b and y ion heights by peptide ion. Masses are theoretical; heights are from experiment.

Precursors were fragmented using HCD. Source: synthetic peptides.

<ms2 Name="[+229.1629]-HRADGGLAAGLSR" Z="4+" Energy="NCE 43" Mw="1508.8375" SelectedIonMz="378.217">
<productMz>355.201 175.119 432.257 262.151 412.222 383.712 503.294 367.229 823.437 468.764 375.235 709.394 504.283 297.687 766.416 184.118 523.330 574.331 936.521 379.211 188.121 237.136 252.150 594.367</productMz>
<rel_int>1000 890 780 610 550 330 300 230 210 130 120 100 90 60 60 40 40 40 40 30 20 20 20 10</rel_int>
<assignment>"b4^2" "y1" "y4" "y2" "b6^2" "b5^2" "y5" "b1" "b6" "b7^2" "y3" "b4" "b8^2" "b3^2" "b5" "b1^2" "b2" "y6" "b7" "b10^3" "y3^2" "b4^3" "y5^2" "b3"</assignment>
</ms2>

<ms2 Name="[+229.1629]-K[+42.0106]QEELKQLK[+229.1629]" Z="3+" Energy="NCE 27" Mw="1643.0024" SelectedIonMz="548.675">
<productMz>376.276 514.303 617.418 489.360 578.332 634.874 309.213 393.713</productMz>
<rel_int>1000 820 630 490 450 360 20 20</rel_int>
<assignment>"y1" "b6^2" "y3" "y2" "b7^2" "b8^2" "y3^2" "b4^2"</assignment>
</ms2>

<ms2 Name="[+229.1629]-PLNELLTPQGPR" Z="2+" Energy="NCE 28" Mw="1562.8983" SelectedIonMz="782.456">
<productMz>1010.608 683.393 881.520 909.561 554.305 796.477 440.307 655.352 768.436 1124.606 329.193 1235.720 1237.690 175.119 272.172</productMz>
<rel_int>1000 660 600 540 530 520 510 450 400 390 170 130 130 120 120</rel_int>
<assignment>"b7" "b4" "y8" "b6" "y5" "b5" "b2" "y6" "y7" "y10" "y3" "b9" "y11" "y1" "y2"</assignment>
</ms2>

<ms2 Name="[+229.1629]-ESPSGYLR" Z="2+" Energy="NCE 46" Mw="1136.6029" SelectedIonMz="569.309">
<productMz>175.119 687.351 446.245 359.213 779.405 630.330 692.373 850.414 288.203 508.288 595.320 451.266 543.298</productMz>
<rel_int>1000 700 560 480 280 230 150 100 90 60 60 30 20</rel_int>
<assignment>"y1" "b5" "b2" "b1" "y7" "b4" "y6" "b6" "y2" "y4" "y5" "y3" "b3"</assignment>
</ms2>